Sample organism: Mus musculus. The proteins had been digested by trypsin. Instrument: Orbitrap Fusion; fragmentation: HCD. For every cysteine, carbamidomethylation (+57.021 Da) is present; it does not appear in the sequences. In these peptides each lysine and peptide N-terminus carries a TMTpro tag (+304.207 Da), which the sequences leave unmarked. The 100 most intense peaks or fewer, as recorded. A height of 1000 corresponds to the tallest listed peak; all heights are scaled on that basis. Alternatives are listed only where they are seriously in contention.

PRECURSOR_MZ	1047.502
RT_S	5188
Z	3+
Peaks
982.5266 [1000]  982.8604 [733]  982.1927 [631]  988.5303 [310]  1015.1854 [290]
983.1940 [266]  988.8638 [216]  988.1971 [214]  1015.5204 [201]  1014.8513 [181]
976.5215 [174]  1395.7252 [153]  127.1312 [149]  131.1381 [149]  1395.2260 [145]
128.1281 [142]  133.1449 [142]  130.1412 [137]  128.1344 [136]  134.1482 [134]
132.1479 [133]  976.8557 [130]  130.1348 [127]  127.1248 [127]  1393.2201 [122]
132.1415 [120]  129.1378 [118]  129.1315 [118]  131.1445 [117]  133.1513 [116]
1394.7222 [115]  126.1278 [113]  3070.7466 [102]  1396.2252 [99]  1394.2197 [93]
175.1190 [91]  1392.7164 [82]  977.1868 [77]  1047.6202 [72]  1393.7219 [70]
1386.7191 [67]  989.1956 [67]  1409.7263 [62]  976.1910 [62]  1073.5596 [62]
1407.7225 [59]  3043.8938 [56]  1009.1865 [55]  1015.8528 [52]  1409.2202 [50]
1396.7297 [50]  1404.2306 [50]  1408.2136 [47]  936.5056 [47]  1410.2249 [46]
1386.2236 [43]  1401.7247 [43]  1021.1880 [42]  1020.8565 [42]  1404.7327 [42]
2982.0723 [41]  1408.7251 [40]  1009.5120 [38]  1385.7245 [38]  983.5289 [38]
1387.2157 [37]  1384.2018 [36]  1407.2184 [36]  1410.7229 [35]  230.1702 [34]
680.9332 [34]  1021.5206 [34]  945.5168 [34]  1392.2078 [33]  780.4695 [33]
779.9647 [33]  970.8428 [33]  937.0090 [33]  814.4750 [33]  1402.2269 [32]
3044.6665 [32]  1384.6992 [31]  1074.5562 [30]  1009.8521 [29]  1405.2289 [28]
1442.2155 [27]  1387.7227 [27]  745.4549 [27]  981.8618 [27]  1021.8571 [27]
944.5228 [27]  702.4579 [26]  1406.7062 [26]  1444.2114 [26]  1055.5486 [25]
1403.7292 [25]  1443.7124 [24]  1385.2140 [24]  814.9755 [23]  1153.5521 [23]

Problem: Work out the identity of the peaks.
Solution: 175.1190 is y1 | 944.5228 is y8 | 1073.5596 is y9 | 702.4579 is b3 | 680.9332 is b6++ | 745.4549 is b7++ | 1055.5486 is y9-H2O | 779.9647 is b8-H3PO4++ | 1014.8513 is precursor-H3PO4+++ | 126.1278 is tag reporter | 127.1248 is tag reporter | 127.1312 is tag reporter | 128.1281 is tag reporter | 128.1344 is tag reporter | 129.1315 is tag reporter | 129.1378 is tag reporter | 130.1348 is tag reporter | 130.1412 is tag reporter | 131.1381 is tag reporter | 131.1445 is tag reporter | 132.1415 is tag reporter | 132.1479 is tag reporter | 133.1449 is tag reporter | 133.1513 is tag reporter | 134.1482 is tag reporter | 780.4695 is b8-H3PO4++ M+1 | 1015.1854 is precursor-H3PO4+++ M+1 | 1015.5204 is precursor-H3PO4+++ M+2 | 1015.8528 is precursor-H3PO4+++ M+3 | 1074.5562 is y9 M+1

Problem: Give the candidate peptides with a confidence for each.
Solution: LQRPKEES[Phospho]S[Phospho]EDENEVSNILR (confidence 90%)

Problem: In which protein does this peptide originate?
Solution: OTU domain-containing protein 4 (Otud4, B2RRE7), residues 1009 to 1028.